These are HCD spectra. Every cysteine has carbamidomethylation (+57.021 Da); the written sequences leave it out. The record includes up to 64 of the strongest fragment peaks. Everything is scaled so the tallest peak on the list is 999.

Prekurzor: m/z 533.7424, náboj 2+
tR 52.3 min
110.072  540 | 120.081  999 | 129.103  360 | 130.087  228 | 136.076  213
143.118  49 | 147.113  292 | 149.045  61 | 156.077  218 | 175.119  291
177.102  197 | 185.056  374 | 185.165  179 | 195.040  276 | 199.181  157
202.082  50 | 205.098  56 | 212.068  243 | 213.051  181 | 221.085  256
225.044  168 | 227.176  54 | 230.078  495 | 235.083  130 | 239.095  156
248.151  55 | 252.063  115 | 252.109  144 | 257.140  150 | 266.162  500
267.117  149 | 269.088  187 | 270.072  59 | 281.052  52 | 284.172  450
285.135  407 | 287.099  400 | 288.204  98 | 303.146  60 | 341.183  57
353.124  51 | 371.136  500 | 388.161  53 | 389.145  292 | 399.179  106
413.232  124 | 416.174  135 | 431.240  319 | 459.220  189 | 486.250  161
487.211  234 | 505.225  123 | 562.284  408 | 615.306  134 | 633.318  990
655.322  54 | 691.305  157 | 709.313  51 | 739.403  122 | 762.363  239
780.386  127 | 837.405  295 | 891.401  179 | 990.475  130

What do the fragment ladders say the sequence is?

The precursor, m/z 533.7424 with charge state 2+, has neutral mass 1065.470 Da.

We read the y series from the C-terminus, starting from water plus a proton (19.018):
y1 147.113: +128.095 = K
y2 284.172: +137.059 = H
y3 431.240: +147.068 = F
y4 562.284: +131.044 = M
y5 633.318: +71.034 = A
y6 780.386: +147.068 = F
y7 837.405: +57.019 = G
Spacing between the final y ion and MH+: 229.07 = a gap, perhaps D + N

b ladder, starting at 1.007 for a proton, read from the N-terminus:
b2 230.078: +229.071 = a gap, perhaps D + N
b3 287.099: +57.021 = G

These steps get as far as (229.071 Da)GFAMFHK, leaving the gaps open.

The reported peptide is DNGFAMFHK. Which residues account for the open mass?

DN weighs 229.070, for the gap of 229.071.
Whole peptide: calculated 1065.470 Da, measured 1065.470.

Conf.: 0.99
Fragment annotation:
m/z 110.072: imm(H)
m/z 120.081: imm(F)
m/z 129.103: y1-H2O
m/z 130.087: y1-NH3
m/z 147.113: y1
m/z 177.102: int GF-CO
m/z 202.082: a2
m/z 205.098: int GF
m/z 212.068: b2-H2O
m/z 213.051: b2-NH3
m/z 230.078: b2
m/z 257.140: int FH-CO
m/z 266.162: y2-H2O
m/z 269.088: b3-H2O
m/z 270.072: b3-NH3
m/z 284.172: y2
m/z 285.135: int FH
m/z 287.099: b3
m/z 413.232: y3-H2O
m/z 416.174: int MFH
m/z 431.240: y3
m/z 487.211: int AMFH
m/z 562.284: y4
m/z 633.318: y5
m/z 780.386: y6
m/z 837.405: y7